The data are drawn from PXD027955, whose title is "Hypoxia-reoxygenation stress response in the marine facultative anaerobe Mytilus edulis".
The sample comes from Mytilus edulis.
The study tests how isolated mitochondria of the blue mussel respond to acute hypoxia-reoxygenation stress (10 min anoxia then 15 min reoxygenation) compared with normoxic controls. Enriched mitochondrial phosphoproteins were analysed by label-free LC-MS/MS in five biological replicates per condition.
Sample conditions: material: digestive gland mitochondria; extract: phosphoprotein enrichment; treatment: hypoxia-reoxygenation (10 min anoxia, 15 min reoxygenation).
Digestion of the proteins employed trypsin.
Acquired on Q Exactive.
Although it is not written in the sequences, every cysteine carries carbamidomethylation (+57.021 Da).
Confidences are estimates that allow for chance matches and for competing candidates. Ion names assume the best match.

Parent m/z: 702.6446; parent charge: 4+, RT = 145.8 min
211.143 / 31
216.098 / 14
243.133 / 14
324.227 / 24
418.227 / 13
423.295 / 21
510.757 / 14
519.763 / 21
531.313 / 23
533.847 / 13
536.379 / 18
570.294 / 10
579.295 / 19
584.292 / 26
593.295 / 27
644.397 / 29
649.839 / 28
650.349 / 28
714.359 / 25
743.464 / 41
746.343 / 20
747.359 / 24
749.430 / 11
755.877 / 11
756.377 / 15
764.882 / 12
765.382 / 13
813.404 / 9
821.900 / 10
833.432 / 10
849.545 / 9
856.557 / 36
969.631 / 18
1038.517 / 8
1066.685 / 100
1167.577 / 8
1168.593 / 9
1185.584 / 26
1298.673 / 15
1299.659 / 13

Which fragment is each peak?
418.227 [y4]; 531.313 [y5 +I]; 644.397 [y6 +L]; 743.464 [y7 +V]; 856.557 [y8 +L]; 969.631 [y9 +L]; 1066.685 [y10 +P]; 533.847 [y10++]; 749.430 [b7]; 1038.517 [b10 +SDS]; 519.763 [b10++]; 1185.584 [b11 +F]; 593.295 [b11++]; 1298.673 [b12 +L]; 649.839 [b12++]; 714.359 [b13++ +E]; 764.882 [b14++ +T]; 821.900 [b15++ +N]; 510.757 [b10-H2O++]; 1167.577 [b11-H2O]; 584.292 [b11-H2O++]; 755.877 [b14-H2O++]; 756.377 [b14-NH3++]; 211.143 [PL internal]; 216.098 [TN internal]; 243.133 [LE internal]; 324.227 [PLL internal]; 423.295 [VPLL internal]; 536.379 [PLLVL internal]; 765.382 [b14++ isotope]

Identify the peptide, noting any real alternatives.
KAVVDHVSDSFLETNVPLLVLIEAAK
Probability: 0.99
Alternative assignments: -

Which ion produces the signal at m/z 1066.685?
Ion: y10. m/z: 1066.685. Corresponds to the last 10 residues (PLLVLIEAAK), charge 1+.

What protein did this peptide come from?
CTNNA (MEDL_25726, A0A8S3RZT4), residues 295 to 320.